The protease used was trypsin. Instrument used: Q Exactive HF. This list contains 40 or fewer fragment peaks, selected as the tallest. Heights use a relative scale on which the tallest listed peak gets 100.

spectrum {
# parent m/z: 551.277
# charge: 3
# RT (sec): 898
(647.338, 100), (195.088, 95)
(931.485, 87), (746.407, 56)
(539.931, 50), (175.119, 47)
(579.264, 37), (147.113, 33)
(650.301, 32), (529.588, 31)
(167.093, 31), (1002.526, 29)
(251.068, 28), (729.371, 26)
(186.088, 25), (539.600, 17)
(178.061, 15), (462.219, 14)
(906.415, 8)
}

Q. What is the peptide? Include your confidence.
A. GHGVNNAAGQVGKEADK [99%]

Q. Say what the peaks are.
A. 147.113 y1, 167.093 y3++, 186.088 internal-NA, 195.088 b2, 462.219 y4, 579.264 b6, 647.338 y6, 650.301 b7, 729.371 y15++, 746.407 y7, 906.415 b10, 931.485 y9, 1002.526 y10